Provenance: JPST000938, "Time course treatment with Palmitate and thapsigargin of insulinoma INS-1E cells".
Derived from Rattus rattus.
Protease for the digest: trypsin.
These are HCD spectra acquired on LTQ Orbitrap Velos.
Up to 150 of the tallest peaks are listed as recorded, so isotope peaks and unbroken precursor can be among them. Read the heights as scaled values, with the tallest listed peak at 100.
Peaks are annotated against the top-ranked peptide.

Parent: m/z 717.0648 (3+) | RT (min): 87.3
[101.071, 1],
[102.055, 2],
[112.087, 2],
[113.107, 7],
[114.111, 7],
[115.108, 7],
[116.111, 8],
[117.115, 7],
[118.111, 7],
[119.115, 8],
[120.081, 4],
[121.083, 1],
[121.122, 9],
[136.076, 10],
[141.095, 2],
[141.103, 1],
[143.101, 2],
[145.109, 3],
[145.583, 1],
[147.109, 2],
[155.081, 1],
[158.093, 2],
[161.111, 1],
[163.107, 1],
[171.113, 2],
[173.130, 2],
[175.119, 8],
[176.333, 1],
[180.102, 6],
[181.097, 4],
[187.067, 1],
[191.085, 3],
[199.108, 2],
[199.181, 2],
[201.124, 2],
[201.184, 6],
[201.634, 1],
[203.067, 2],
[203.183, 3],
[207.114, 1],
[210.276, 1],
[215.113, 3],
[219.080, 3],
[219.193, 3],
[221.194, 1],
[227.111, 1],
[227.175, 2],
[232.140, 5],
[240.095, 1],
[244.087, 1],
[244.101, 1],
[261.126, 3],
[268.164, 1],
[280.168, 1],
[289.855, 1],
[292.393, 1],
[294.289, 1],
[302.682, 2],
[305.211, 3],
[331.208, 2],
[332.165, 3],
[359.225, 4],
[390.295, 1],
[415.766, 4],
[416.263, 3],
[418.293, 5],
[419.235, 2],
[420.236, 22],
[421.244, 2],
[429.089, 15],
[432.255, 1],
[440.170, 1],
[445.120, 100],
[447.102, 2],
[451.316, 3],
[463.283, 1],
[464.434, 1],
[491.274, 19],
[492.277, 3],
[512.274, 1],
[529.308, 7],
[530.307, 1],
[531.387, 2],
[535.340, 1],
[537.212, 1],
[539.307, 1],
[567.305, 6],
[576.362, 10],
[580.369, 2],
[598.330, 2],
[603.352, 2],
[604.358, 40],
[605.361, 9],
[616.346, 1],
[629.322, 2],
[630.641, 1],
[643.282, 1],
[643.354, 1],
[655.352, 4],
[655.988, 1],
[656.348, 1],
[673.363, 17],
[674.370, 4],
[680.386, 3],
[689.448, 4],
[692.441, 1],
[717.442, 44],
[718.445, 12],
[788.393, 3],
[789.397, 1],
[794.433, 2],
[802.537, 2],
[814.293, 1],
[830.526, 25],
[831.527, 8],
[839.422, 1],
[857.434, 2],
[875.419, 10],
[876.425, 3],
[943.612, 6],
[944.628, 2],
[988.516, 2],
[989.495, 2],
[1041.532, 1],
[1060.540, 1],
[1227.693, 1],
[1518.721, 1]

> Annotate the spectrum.
b(3) 604.358, b(5) 830.526, b(1) 420.236, b(2) 491.274, y(7) 673.363, y(9) 875.419, a(3) 576.362, b(3)+i 605.361, tag reporter 121.122, b(5)+i 831.527, y(1) 175.119, tag reporter 119.115, tag reporter 116.111, tag reporter 115.108, tag reporter 114.111, tag reporter 113.107, tag reporter 117.115, y(5) 529.308, tag reporter 118.111, b(6) 943.612, y(2) 232.140, y(7)+i 674.370, internal-PT-18 181.097, y(7)-18 655.352, whole tag 305.211, internal-M(+15.99)A-28 191.085, y(9)+i 876.425, b(2)+i 492.277, internal-LM(+15.99)A 332.165, y(8) 788.393, internal-LM(+15.99) 261.126, internal-M(+15.99)A 219.080, y(2)-17 215.113, internal-PT 199.108, internal-LS 201.124, internal-PT-28 171.113, y(6)-18 598.330, imm R-17 112.087, internal-SD 203.067, b(1)+i 421.244, internal-LS-28 173.130, y(10) 988.516, internal-LL-28 199.181, y(1)-17 158.093, a(5) 802.537, internal-LL 227.175, y(3) 331.208, b(6)+i 944.628, y(5)+i 530.307, y(6) 616.346, a(2) 463.283, y(11)-18 1041.532, y(7)-18+i 656.348, y(4) 432.255, y(8)+i 789.397

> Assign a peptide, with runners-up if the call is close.
(+304.21)-DALLLLM(+15.99)ALSDGSPTVGR
Match probability: 99%

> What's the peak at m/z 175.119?
m/z 175.119 is due to y(1), that is, the last residue (R), charge 1+.